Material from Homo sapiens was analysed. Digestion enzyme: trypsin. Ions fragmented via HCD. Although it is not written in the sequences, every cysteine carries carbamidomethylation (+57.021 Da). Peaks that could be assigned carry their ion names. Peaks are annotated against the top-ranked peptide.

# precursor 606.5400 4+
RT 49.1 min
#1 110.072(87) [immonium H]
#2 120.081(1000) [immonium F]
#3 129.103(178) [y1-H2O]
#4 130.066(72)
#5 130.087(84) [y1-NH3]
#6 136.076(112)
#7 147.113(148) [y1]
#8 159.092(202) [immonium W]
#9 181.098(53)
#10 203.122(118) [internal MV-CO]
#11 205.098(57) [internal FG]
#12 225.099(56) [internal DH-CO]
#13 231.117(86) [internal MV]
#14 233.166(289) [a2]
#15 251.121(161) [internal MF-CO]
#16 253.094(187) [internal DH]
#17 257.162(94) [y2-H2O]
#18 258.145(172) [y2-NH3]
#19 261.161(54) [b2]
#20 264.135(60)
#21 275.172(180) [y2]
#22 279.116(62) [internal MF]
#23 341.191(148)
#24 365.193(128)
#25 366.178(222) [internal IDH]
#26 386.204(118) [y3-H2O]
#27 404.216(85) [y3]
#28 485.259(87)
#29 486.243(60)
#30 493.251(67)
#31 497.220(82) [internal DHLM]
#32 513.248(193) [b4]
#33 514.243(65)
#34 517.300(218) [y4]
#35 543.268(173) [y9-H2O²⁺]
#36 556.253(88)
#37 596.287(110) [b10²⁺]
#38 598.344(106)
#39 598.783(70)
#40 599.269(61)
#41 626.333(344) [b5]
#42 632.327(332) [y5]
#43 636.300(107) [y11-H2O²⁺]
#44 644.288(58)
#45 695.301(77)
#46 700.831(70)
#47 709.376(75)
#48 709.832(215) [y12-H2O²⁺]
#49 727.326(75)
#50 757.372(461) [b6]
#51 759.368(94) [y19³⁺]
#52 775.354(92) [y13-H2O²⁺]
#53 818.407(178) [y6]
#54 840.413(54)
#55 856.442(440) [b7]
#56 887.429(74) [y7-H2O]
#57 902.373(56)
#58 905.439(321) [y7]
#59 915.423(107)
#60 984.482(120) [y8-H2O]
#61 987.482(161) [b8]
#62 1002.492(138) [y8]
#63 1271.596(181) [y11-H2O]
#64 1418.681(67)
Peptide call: FIDHLMVMFGETPSWDLEQK (very strong)
Modifications: none
Elemental formula: C111H163N25O32S2
Precursor mass error: -1.2 ppm
Species: Homo sapiens
Precursor neutral mass: 2422.131 Da